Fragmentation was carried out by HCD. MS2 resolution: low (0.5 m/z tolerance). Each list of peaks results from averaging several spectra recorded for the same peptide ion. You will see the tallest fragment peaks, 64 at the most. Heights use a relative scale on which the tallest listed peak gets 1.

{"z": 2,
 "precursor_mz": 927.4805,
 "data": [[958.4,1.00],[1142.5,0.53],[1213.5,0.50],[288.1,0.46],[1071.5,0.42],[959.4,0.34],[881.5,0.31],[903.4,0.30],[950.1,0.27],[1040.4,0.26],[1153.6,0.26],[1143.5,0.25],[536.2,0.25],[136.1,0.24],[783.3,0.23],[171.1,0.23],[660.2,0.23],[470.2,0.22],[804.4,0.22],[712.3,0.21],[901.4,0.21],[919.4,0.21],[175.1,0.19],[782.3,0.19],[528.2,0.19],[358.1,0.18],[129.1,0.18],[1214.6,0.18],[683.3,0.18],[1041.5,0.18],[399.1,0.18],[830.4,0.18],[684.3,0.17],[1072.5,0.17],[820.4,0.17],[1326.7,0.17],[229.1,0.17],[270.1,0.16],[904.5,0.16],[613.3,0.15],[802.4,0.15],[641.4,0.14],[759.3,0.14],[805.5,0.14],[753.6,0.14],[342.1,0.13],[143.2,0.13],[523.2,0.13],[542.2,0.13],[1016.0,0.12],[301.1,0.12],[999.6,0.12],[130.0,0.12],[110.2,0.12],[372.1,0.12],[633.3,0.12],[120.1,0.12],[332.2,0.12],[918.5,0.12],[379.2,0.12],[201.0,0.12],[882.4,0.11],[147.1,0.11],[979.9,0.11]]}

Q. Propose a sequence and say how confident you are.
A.
1. AVVEELAALGAAVHTC[Carbamidomethyl]SR, 0.99

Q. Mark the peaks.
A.
175.1: y1
523.2: y4
660.2: y5
759.3: y6
830.4: y7
901.4: y8
958.4: y9
1071.5: y10
536.2: y10++
1142.5: y11
1213.5: y12
1326.7: y13
171.1: b2
270.1: b3
399.1: b4
528.2: b5
641.4: b6
712.3: b7
783.3: b8
613.3: a6
918.5: prec-H2O++
959.4: y9 13C
1072.5: y10 13C
1143.5: y11 13C
1214.6: y12 13C

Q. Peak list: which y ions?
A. y1, y4, y5, y6, y7, y8, y9, y10, y11, y12 and y13.

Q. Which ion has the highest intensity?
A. Ion y9 is the peak at m/z 958.4: the last 9 residues (GAAVHTCSR), charge 1+.

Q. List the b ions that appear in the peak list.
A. b2, b3, b4, b5, b6, b7 and b8.

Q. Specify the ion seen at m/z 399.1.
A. The peak at m/z 399.1 is the ion b4, which here means the first 4 residues (AVVE), charge 1+.